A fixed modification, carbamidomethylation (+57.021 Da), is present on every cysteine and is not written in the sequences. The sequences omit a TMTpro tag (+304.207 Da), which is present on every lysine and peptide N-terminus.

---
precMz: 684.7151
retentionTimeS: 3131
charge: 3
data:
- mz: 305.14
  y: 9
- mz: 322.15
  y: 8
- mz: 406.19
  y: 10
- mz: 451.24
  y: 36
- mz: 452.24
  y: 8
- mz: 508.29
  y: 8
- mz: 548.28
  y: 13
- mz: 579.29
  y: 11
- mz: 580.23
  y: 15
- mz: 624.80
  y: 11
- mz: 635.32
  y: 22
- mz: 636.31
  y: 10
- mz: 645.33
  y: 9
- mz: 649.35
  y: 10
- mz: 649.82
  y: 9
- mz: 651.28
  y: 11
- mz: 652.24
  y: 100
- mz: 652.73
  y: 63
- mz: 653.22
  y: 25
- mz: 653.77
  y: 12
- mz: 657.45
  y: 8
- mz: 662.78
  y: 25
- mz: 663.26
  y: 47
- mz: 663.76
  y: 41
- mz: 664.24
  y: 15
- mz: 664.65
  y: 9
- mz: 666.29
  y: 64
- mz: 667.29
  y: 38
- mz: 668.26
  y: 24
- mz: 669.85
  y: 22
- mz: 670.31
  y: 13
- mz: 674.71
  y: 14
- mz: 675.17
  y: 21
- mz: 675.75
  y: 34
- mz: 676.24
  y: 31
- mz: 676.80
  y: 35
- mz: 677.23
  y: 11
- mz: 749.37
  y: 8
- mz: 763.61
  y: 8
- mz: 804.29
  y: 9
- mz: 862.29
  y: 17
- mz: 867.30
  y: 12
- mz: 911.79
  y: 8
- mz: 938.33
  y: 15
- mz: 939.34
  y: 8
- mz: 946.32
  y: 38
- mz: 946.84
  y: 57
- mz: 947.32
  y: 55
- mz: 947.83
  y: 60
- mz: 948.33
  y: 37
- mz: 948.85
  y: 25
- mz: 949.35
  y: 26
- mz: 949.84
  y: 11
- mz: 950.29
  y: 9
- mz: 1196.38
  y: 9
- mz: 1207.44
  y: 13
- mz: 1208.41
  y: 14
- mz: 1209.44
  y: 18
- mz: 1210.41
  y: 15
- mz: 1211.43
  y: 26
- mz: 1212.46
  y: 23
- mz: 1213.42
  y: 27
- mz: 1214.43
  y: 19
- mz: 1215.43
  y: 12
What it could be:
* TGERPSQENGIQK: fairly confident
Elemental formula: C74[13C]14H148N22[15N]4O29 | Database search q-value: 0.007 | Species: Homo sapiens | Measured neutral mass: 2051.123 Da
What each peak is: 451.24 y1+; 579.29 y2+; 749.37 y4+; 406.19 b1+; 652.24 b9++; 452.24 y1+ isotope

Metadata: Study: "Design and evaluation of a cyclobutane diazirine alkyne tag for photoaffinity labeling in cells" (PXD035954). The sample derives from Homo sapiens. Cleavage enzyme: trypsin. For these measurements the instrument was Orbitrap Fusion Lumos and fragmentation was done by CID. Fragment tolerance: 0.5 m/z.